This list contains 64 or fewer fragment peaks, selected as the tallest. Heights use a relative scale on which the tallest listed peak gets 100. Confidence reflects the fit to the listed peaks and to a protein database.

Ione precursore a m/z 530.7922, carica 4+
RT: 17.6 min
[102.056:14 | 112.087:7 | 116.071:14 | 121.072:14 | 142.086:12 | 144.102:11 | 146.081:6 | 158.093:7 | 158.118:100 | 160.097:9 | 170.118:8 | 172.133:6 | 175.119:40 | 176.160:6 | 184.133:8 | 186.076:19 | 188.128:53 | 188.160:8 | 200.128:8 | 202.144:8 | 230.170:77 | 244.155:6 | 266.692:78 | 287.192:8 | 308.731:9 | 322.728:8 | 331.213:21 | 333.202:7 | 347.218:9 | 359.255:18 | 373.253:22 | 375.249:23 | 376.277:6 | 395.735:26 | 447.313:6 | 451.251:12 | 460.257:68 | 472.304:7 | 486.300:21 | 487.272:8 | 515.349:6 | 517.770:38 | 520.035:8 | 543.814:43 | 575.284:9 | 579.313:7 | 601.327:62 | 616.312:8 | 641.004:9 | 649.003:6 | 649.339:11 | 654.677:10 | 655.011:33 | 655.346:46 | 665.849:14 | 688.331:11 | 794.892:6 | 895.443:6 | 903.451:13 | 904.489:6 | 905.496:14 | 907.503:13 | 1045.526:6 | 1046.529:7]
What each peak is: y1 +R = 175.119, y2 2+ +K(+229.16) = 266.692, y3 2+ +E = 331.213, y4 2+ +E = 395.735, y5 2+ +E = 460.257, y6 2+ +D = 517.770, y7 2+ +D = 575.284, y9 2+ +PE = 688.331, b1 +(+229.16)-G = 287.192, b2 2+ +K(+229.16) = 322.728, b3 2+ +T = 373.253, b5 2+ +PE = 486.300, b6 2+ +D = 543.814, b7 2+ +D = 601.327, b8 2+ +E = 665.849, b10 2+ +EE = 794.892, y1-NH3 = 158.093, y2-NH3 = 515.349, y5-H2O 2+ = 451.251, imm. E = 102.056, imm. R-NH3 = 112.087, tag ion = 230.170
Sequence: (+229.16)-GK(+229.16)TPEDDEEEK(+229.16)R
How sure: firm, 99%
Alternatives: none found
Precursor mass error: +1.5 ppm; Explained intensity: 50%; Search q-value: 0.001; Source protein: Mitochondrial inner membrane m-AAA protease component paraplegin (Spg7, Q3ULF4); Residues: 118-129; Precursor neutral mass: 2119.140 Da; Order taken from the database: P4-E5

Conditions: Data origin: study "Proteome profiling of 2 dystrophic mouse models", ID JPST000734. Sample origin: Mus musculus. Sample conditions: strain: C57BL/6 background; material: tibialis anterior muscle; health: mixed: healthy and Duchenne muscular dystrophy models; time: 16 weeks of age; multiplexed genotypes: wild type, mdx, mdx52 (3 mice each); fraction: IEF fraction 49. Digestion enzyme: trypsin. MS2 spectra: HCD, acquired on Q Exactive.